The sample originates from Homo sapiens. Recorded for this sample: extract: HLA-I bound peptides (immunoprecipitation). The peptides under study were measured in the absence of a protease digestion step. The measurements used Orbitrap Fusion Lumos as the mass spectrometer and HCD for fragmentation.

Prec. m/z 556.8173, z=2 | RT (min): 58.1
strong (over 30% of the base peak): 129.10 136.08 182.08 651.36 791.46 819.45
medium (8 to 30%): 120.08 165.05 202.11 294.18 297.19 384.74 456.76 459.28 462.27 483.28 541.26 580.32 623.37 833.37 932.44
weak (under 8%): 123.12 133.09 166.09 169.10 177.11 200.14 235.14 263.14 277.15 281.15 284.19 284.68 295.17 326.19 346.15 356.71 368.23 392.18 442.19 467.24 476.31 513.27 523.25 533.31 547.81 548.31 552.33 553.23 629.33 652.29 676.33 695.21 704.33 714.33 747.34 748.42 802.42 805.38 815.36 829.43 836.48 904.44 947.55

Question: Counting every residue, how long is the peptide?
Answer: It contains 9 residues.

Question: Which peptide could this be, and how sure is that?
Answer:
1) RYFIAPAKF (99%)

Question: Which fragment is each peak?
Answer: 166.09 y1, 294.18 y2, 462.27 y4, 533.31 y5, 467.24 b3, 580.32 b4, 651.36 b5, 326.19 b5(2+), 748.42 b6, 819.45 b7, 947.55 b8, 277.15 y2-NH3, 802.42 b7-NH3, 552.33 a4, 623.37 a5, 791.46 a7, 547.81 precursor-H2O(2+), 548.31 precursor-NH3(2+), 297.19 PAK internal, 368.23 APAK internal, 120.08 F immonium, 136.08 Y immonium

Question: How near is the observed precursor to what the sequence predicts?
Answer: The theoretical m/z is 556.8162, which gives an error of +2.0 ppm.